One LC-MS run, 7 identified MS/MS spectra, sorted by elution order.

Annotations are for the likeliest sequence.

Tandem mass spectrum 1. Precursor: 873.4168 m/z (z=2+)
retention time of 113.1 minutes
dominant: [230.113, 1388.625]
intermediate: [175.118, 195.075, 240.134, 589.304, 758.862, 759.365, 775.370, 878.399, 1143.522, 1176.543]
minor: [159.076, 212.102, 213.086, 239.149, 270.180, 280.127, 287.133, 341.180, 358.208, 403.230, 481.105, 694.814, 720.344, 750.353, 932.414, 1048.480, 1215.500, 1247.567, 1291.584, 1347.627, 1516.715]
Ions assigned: 175.118 y(1) +R, 403.230 y(3) +ID, 589.304 y(4) +W, 775.370 y(6) +GE, 1048.480 y(8) +C(+57.02)L, 1176.543 y(9) +Q, 1388.625 y(11) +PD, 694.814 y(11)++, 1516.715 y(12) +K, 758.862 y(12)++, 230.113 b(2) +TQ, 358.208 b(3) +K, 750.353 y(12)-NH3++, 212.102 b(2)-H2O, 213.086 b(2)-NH3, 341.180 b(3)-NH3, 759.365 y(12)++ M+1
Assignment: TQKPDQC(+57.02)LGEWIDR 0.99
Share of listed intensity explained: 74%
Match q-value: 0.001

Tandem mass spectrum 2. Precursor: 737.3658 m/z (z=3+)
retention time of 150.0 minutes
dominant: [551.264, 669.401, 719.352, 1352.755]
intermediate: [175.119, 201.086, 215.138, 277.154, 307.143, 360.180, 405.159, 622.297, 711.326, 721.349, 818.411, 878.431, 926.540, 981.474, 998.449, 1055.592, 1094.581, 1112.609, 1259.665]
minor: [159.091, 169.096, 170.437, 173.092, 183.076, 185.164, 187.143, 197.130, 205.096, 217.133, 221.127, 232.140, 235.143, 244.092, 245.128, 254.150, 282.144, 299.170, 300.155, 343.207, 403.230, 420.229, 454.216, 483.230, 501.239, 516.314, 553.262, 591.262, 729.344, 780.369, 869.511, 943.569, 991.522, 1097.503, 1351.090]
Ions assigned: 307.143 y(2) +C(+57.02)K, 454.216 y(3) +F, 551.264 y(4) +P, 622.297 y(5) +A, 719.352 y(6) +P, 360.180 y(6)++, 818.411 y(7) +V, 981.474 y(8) +Y, 1094.581 y(9) +I, 201.086 b(2) +EA, 300.155 b(3) +V, 729.344 b(8), 183.076 b(2)-H2O, 282.144 b(3)-H2O, 711.326 b(8)-H2O, 998.449 b(11)-H2O, 1097.503 b(12)-H2O, 173.092 a(2), 169.096 int PA, 197.130 int VP, 217.133 int PF-CO, 245.128 int PF, 277.154 int IY, 405.159 int PFC(+57.02)
Assignment: EAVEATGAEASVIYVPAPFC(+57.02)K selected as M+1 0.99
Share of listed intensity explained: 52%
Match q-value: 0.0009

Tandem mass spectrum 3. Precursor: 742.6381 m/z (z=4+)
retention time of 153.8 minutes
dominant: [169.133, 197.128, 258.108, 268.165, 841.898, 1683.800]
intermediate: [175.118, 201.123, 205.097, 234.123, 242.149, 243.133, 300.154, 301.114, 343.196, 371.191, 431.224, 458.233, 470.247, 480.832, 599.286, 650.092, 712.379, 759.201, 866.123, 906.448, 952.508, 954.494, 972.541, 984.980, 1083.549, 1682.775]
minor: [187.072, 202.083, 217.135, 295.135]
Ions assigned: 175.118 y(1) +R, 470.247 y(4) +HAS, 599.286 y(5) +E, 300.154 y(5)++, 712.379 y(6) +L, 954.494 y(8) +EL, 1083.549 y(9) +E, 1682.775 y(16), 841.898 y(16)++, 258.108 b(3) +AGE, 371.191 b(4) +L, 343.196 a(4), 169.133 int PV-CO, 187.072 int GE, 197.128 int PV, 242.149 int IQ, 243.133 int EL, 268.165 int PVA, 431.224 int PVAY
Assignment: AGELPVAYIQLKPGASASEEELLEHASR selected as M+2 0.90
Share of listed intensity explained: 68%

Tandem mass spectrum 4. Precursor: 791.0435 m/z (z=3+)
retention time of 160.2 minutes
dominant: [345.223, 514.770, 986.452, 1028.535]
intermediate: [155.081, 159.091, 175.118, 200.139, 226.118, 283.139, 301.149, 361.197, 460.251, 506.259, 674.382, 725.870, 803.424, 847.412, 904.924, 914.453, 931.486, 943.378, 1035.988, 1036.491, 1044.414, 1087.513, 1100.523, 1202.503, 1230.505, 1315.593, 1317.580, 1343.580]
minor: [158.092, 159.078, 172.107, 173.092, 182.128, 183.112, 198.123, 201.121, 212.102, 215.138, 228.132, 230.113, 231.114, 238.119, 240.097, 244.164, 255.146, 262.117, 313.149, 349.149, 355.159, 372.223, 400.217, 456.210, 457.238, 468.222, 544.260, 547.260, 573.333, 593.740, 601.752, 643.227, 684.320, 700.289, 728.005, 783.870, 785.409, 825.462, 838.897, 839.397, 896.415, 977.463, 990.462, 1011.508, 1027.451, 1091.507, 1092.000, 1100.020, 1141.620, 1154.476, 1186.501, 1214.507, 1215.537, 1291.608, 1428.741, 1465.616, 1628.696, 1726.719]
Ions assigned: 175.118 y(1) +R, 345.223 y(3) +AV, 460.251 y(4) +D, 573.333 y(5) +L, 674.382 y(6) +T, 803.424 y(7) +E, 931.486 y(8) +Q, 1028.535 y(9) +P, 514.770 y(9)++, 1141.620 y(10) +L, 1428.741 y(12) +TW, 847.412 y(14)++ +QD(+21.98), 904.924 y(15)++ +D, 986.452 y(16)++ +Y, 1035.988 y(17)++ +V, 1100.020 y(18)++ +Q, 173.092 b(2) +AT, 301.149 b(3) +Q, 400.217 b(4) +V, 943.378 b(8), 1044.414 b(9) +T, 1230.505 b(10) +W, 1343.580 b(11) +L, 158.092 y(1)-NH3, 785.409 y(7)-H2O, 914.453 y(8)-NH3, 457.238 y(8)-H2O++, 1011.508 y(9)-NH3, 506.259 y(9)-NH3++, 838.897 y(14)-NH3++, 896.415 y(15)-NH3++, 1091.507 y(18)-NH3++, 155.081 b(2)-H2O, 283.139 b(3)-H2O, 372.223 a(4), 1202.503 a(10), 1315.593 a(11), 198.123 int PQ-CO, 200.139 int QV-CO, 212.102 int TQ-H2O, 215.138 int TL, 226.118 int PQ, 228.132 int QV, 230.113 int TQ, 355.159 int PQE, 456.210 int PQET, 684.320 int PQETLD, 159.091 immonium W, 839.397 y(14)-NH3++ M+1, 1036.491 y(17)++ M+1, 1092.000 y(18)-NH3++ M+1, 1100.523 y(18)++ M+1
Assignment: ATQVYDQDTWLPQETLDAVR with a sodium ion in place of a proton (+21.982 Da) (unlocalised) 0.90

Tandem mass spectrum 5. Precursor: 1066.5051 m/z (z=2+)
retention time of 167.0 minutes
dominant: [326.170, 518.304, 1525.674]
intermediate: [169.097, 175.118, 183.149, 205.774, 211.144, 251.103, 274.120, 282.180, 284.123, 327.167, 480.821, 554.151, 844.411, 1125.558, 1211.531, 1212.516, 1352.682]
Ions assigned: 175.118 y(1) +R, 518.304 y(4) +PVF, 1211.531 y(10), 1525.674 y(12) +WQ, 211.144 b(2) +PI, 326.170 b(3) +D, 183.149 a(2), 169.097 int PA, 282.180 int PAL, 284.123 int DPA
Assignment: PIDPALWQGDYENDPVFR 0.90
Share of listed intensity explained: 65%
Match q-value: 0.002

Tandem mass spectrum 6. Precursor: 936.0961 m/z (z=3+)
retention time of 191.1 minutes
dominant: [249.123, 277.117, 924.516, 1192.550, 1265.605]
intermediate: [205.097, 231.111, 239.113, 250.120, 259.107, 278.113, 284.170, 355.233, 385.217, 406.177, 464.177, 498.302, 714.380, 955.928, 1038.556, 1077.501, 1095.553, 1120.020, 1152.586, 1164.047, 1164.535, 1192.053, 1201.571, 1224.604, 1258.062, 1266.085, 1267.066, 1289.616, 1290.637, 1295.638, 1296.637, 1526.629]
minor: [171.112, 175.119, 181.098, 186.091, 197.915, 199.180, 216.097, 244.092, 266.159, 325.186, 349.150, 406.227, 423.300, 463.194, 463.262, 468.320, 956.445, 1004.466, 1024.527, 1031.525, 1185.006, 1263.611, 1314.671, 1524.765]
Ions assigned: 284.170 y(2) +HK, 385.217 y(3) +T, 498.302 y(4) +I, 714.380 y(6) +SE, 924.516 y(8) +PL, 1038.556 y(9) +N, 1152.586 y(10) +N, 955.928 y(16)++, 1120.020 y(19)++ +SQL, 1192.053 y(21)++ +GS, 1265.605 y(22)++ +F, 277.117 b(2) +EF, 1526.629 b(13), 266.159 y(2)-H2O, 1263.611 y(11)-NH3, 259.107 b(2)-H2O, 406.177 b(3)-H2O, 463.194 b(4)-H2O, 249.123 a(2), 205.097 int FG, 216.097 int SQ, 239.113 int TH, 325.186 int NPL, 1192.550 y(21)++ M+1
Assignment: EFFGSSQLSQFMDQNNPLSEITHK, carrying a sodium ion in place of a proton (+21.982 Da) at an undetermined site 0.90

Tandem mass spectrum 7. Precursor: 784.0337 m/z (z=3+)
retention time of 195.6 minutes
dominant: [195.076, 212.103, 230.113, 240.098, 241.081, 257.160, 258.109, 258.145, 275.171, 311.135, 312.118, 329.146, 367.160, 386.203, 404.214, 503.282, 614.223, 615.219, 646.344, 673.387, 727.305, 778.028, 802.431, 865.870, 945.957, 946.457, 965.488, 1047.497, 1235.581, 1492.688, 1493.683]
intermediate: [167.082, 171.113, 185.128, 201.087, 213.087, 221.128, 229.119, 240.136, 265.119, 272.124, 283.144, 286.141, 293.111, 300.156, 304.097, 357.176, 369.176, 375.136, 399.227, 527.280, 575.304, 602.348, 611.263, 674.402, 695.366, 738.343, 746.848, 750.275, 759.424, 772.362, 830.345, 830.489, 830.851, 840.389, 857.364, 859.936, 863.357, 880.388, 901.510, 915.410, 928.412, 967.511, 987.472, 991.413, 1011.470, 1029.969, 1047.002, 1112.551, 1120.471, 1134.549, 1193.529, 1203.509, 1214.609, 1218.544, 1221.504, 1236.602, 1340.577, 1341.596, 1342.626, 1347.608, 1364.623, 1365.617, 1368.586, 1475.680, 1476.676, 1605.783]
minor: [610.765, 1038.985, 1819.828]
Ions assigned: 275.171 y(2) +QK, 404.214 y(3) +E, 503.282 y(4) +V, 602.348 y(5) +V, 673.387 y(6) +A, 802.431 y(7) +E, 965.488 y(8) +Y, 1112.551 y(9) +F, 1364.623 y(11) +E(+21.98)T, 1492.688 y(12) +Q, 746.848 y(12)++, 1605.783 y(13) +I, 859.936 y(14)++ +L, 945.957 y(16)++ +GD, 1011.470 y(17)++ +M, 1047.002 y(18)++ +A, 258.109 b(2) +QE, 329.146 b(3) +A, 257.160 y(2)-H2O, 258.145 y(2)-NH3, 386.203 y(3)-H2O, 1347.608 y(11)-NH3, 1475.680 y(12)-NH3, 738.343 y(12)-NH3++, 240.098 b(2)-H2O, 241.081 b(2)-NH3, 311.135 b(3)-H2O, 312.118 b(3)-NH3, 614.223 b(6)-H2O, 727.305 b(7)-H2O, 840.389 b(8)-H2O, 1120.471 b(10)-NH3, 1221.504 b(11)-NH3, 1368.586 b(12)-NH3, 230.113 a(2), 778.028 precursor-H2O+++, 171.113 int AV, 201.087 int EA, 229.119 int DL, 265.119 int YE-CO, 286.141 int GDL, 293.111 int YE, 300.156 int EAV, 304.097 int MGD, 357.176 int VEQ, 375.136 int AMGD, 399.227 int GDLI, 946.457 y(16)++ M+1, 1047.497 y(18)++ M+1, 1365.617 y(11) M+1, 1476.676 y(12)-NH3 M+1, 1493.683 y(12) M+1
Assignment: QEAMGDLIQETFYEAVVEQK and a sodium ion in place of a proton (+21.982 Da), position not fixed by the fragments 0.90

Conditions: The sample material stems from Pseudomonas aeruginosa PAO1. Recorded for this sample: material: cells; medium: M9 minimal medium; time: 16 h (mid-log phase). Enzymatic digestion was performed using trypsin. Tandem mass spectra were obtained on Q Exactive.